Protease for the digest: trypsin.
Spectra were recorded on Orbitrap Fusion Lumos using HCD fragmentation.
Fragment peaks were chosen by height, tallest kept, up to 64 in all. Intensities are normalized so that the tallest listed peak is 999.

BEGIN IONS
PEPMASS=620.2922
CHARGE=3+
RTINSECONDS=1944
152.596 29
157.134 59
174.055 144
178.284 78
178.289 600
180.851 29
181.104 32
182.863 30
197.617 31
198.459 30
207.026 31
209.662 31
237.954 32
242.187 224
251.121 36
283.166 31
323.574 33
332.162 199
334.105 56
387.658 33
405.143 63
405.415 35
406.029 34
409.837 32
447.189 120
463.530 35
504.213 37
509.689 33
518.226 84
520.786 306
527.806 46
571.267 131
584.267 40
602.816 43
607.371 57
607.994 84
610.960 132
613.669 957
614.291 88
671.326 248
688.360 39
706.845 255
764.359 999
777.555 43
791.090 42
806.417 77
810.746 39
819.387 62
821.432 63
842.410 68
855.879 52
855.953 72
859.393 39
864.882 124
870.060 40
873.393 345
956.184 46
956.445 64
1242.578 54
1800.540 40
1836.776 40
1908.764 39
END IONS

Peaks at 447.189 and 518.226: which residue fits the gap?
Measured gap 71.037 versus residue mass 71.037: a match to alanine (A).

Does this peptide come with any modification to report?
Yes. Present: dioxidation on W2.

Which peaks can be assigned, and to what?
764.359 y14 2+, 873.393 y15 2+, 706.845 y13 2+, 671.326 y12 2+, 332.162 b2, 571.267 y10 2+, 864.882 y15-NH3 2+, 447.189 b3, 614.291 precursor-H2O 3+, 518.226 b4, 956.445 y8, 405.143 internal-W[Dioxidation]DA, 819.387 y7, 1242.578 y11, 504.213 internal-W[Dioxidation]DAV

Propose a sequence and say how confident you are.
LW[Dioxidation]DAVTGQHDKDDQAK (90%)

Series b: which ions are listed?
b2, b3 and b4.

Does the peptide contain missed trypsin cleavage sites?
The enzyme failed to cut after K11, giving a count of 1.

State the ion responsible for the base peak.
Ion: y14 2+. m/z: 764.359. Corresponds to the last 14 residues (DAVTGQHDKDDQAK), charge 2+.